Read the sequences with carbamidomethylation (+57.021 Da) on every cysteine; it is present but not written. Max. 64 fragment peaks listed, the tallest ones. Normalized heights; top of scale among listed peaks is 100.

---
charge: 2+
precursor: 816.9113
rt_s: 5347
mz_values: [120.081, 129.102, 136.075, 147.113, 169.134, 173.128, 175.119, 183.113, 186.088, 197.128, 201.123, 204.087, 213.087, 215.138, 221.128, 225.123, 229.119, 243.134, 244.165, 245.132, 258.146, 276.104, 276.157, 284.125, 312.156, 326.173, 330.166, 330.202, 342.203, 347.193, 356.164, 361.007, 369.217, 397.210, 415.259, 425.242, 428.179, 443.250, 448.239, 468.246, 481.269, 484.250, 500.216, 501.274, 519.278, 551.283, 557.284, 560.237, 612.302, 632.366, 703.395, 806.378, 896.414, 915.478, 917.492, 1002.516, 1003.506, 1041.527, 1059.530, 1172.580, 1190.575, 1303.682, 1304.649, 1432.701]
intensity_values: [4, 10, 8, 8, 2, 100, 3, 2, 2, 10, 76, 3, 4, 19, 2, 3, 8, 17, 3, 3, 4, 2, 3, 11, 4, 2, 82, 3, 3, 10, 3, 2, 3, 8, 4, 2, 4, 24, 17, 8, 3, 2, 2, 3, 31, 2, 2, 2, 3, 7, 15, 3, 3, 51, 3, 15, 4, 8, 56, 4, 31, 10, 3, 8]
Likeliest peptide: TVELMGSPDAIATAEK (99%)
PTMs: none | Explained intensity: 86% | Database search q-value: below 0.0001 | Stretches of unproven order: T1-V2, P8-D9
Fragment matches: y(1) = 147.113, y(2) = 276.157, y(3) = 347.193, y(4) = 448.239, y(5) = 519.278, y(6) = 632.366, y(7) = 703.395, y(9) = 915.478, y(10) = 1002.516, y(11) = 1059.530, y(12) = 1190.575, y(14) = 1432.701, b(2) = 201.123, b(3) = 330.166, b(4) = 443.250, y(1)-H2O = 129.102, y(2)-H2O = 258.146, y(5)-H2O = 501.274, y(11)-H2O = 1041.527, b(2)-H2O = 183.113, b(3)-H2O = 312.156, b(4)-H2O = 425.242, a(2) = 173.128, a(4) = 415.259, internal-PD = 213.087, internal-EL-CO = 215.138, internal-EL-H2O = 225.123, internal-VE = 229.119, internal-EL = 243.134, internal-LM = 245.132, internal-PDA = 284.125, internal-VEL = 342.203, internal-PDAI = 397.210, internal-PDAIA = 468.246

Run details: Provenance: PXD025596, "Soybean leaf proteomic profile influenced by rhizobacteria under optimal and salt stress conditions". Sample source (organism): Glycine max. Conditions of this sample: material: leaf; setting: growth chamber, vermiculite; time: 28 days after planting. Protein cleavage by trypsin. Recorded on Q Exactive HF.